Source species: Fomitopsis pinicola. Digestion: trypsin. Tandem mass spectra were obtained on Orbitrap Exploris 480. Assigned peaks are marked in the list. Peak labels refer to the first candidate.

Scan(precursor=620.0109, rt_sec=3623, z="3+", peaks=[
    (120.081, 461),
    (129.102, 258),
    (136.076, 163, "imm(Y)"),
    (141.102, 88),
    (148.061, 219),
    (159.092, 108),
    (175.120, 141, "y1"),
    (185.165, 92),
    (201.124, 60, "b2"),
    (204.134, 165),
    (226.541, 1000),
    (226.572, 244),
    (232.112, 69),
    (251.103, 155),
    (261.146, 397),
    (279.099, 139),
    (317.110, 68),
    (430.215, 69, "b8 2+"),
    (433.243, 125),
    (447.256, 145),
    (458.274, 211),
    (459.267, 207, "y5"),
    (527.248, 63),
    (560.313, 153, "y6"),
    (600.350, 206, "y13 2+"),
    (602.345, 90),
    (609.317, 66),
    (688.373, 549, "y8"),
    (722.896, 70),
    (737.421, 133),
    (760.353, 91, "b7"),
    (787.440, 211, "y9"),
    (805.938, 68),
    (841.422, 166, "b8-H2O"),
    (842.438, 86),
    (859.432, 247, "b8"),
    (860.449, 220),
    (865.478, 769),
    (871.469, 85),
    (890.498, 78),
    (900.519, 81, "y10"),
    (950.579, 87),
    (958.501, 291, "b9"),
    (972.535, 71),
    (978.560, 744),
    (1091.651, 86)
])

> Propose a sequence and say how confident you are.
#1 LSHASYTVVLVGATGGLGR - very strong, 99%

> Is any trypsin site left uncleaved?
It has none.

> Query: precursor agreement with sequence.
m/z calculated: 620.0109. Resulting error: 0.0 ppm.

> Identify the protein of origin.
NmrA-like domain-containing protein (FOMPIDRAFT_1025493, S8DYP4, Fomitopsis schrenkii), residues 5 to 23.